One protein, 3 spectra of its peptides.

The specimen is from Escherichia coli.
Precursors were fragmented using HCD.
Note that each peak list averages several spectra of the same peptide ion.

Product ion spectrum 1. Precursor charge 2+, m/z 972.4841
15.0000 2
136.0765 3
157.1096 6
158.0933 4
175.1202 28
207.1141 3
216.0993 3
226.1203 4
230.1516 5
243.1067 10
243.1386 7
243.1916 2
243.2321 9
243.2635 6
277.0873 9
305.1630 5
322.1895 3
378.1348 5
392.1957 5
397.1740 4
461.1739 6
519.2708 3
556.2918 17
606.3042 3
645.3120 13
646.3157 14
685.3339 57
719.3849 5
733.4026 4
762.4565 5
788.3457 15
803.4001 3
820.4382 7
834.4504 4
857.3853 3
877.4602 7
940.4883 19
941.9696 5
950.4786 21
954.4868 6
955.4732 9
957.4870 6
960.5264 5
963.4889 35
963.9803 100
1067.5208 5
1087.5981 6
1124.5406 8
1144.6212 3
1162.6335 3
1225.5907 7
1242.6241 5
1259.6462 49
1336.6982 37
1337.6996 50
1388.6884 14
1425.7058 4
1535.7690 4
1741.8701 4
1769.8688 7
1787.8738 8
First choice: RTNFSLTGPLGDEFSFR, 0.99
Annotated peaks: 175.1202 -> y1 | 322.1895 -> y2 | 556.2918 -> y4 | 685.3339 -> y5 | 857.3853 -> y7 | 1067.5208 -> y9 | 1124.5406 -> y10 | 1225.5907 -> y11 | 1425.7058 -> y13 | 1787.8738 -> y16 | 519.2708 -> b4 | 606.3042 -> b5 | 719.3849 -> b6 | 820.4382 -> b7 | 877.4602 -> b8 | 1087.5981 -> b10 | 1144.6212 -> b11 | 1259.6462 -> b12 | 1388.6884 -> b13 | 1535.7690 -> b14 | 1769.8688 -> b16 | 157.1096 -> y1-H2O | 158.0933 -> y1-NH3 | 305.1630 -> y2-NH3 | 392.1957 -> y3-NH3 | 957.4870 -> b9-NH3 | 1242.6241 -> b12-NH3 | 1741.8701 -> a16 | 963.4889 -> p-H2O++ | 963.9803 -> p-NH3++ | 216.0993 -> int(TN)

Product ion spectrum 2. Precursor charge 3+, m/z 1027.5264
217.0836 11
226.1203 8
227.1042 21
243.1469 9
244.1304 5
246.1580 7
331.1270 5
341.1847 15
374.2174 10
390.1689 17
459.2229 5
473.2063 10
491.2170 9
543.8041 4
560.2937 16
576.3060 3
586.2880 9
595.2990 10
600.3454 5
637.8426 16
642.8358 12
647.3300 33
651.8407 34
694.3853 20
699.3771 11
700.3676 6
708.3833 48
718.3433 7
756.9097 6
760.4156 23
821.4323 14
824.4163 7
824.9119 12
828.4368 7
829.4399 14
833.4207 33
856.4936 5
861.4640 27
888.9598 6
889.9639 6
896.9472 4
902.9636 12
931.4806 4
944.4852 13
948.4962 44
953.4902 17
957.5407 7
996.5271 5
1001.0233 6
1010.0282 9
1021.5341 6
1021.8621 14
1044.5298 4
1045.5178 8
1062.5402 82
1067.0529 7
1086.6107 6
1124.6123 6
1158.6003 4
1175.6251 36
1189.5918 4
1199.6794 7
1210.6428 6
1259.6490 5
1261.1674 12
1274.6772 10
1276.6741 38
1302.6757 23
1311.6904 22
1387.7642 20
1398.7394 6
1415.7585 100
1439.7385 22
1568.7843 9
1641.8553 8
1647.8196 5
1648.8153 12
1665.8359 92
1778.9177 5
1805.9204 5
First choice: SENKTTGDRLSIIPEYTLNSTLSWQAR, 0.99
Annotated peaks: 246.1580 -> y2 | 374.2174 -> y3 | 560.2937 -> y4 | 647.3300 -> y5 | 760.4156 -> y6 | 861.4640 -> y7 | 948.4962 -> y8 | 1062.5402 -> y9 | 1175.6251 -> y10 | 1276.6741 -> y11 | 1439.7385 -> y12 | 1568.7843 -> y13 | 1665.8359 -> y14 | 833.4207 -> y14++ | 1778.9177 -> y15 | 889.9639 -> y15++ | 1124.6123 -> y19++ | 1210.6428 -> y21++ | 1311.6904 -> y23++ | 217.0836 -> b2 | 331.1270 -> b3 | 459.2229 -> b4 | 718.3433 -> b7 | 1189.5918 -> b11 | 595.2990 -> b11++ | 1302.6757 -> b12 | 651.8407 -> b12++ | 1415.7585 -> b13 | 708.3833 -> b13++ | 756.9097 -> b14++ | 1641.8553 -> b15 | 821.4323 -> b15++ | 902.9636 -> b16++ | 953.4902 -> b17++ | 1010.0282 -> b18++ | 1067.0529 -> b19++ | 1044.5298 -> y9-H2O | 1045.5178 -> y9-NH3 | 1158.6003 -> y10-NH3 | 1259.6490 -> y11-NH3 | 1647.8196 -> y14-H2O | 1648.8153 -> y14-NH3 | 824.4163 -> y14-H2O++ | 824.9119 -> y14-NH3++ | 586.2880 -> b11-H2O++ | 642.8358 -> b12-H2O++ | 1398.7394 -> b13-NH3 | 699.3771 -> b13-H2O++ | 944.4852 -> b17-H2O++ | 1001.0233 -> b18-H2O++ | 1274.6772 -> a12 | 1387.7642 -> a13 | 1021.5341 -> p-H2O+++ | 1021.8621 -> p-NH3+++ | 227.1042 -> int(PE) | 243.1469 -> int(NK) | 390.1689 -> int(PEY) | 491.2170 -> int(PEYT)

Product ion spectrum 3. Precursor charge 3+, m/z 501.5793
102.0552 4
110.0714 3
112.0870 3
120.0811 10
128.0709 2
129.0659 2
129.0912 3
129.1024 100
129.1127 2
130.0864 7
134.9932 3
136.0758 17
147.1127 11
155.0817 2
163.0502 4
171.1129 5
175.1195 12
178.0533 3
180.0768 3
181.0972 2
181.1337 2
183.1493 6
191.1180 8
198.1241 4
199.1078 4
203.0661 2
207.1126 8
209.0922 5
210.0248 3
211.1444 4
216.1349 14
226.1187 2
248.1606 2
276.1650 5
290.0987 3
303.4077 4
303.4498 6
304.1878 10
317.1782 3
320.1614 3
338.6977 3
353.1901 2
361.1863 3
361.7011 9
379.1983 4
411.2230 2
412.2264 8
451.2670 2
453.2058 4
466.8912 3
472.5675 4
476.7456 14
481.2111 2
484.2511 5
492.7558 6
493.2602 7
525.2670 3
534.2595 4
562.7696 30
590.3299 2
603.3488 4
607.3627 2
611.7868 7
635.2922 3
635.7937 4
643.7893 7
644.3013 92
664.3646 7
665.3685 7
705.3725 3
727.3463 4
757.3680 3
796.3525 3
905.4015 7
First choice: SKYGDETN(deam)RLYR, 0.99
Annotated peaks: 175.1195 -> y1 | 451.2670 -> y3 | 607.3627 -> y4 | 304.1878 -> y4++ | 361.7011 -> y5++ | 412.2264 -> y6++ | 476.7456 -> y7++ | 534.2595 -> y8++ | 562.7696 -> y9++ | 644.3013 -> y10++ | 472.5675 -> y11+++ | 216.1349 -> b2 | 379.1983 -> b3 | 705.3725 -> y5-NH3 | 353.1901 -> y5-NH3++ | 635.2922 -> y10-H2O++ | 635.7937 -> y10-NH3++ | 198.1241 -> b2-H2O | 199.1078 -> b2-NH3 | 361.1863 -> b3-H2O | 181.0972 -> b3-H2O++ | 102.0552 -> imm(E) | 112.0870 -> imm(R-NH3) | 129.1127 -> imm(R) | 136.0758 -> imm(Y)

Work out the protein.
Ferrienterobactin receptor (fepA, P05825).

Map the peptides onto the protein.
RTNFSLTGPLGDEFSFR (196-212), SKYGDETNRLYR (297-308), SENKTTGDRLSIIPEYTLNSTLSWQAR (612-638).

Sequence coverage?
The peptides cover 56 of the 746 residues, i.e. 8%.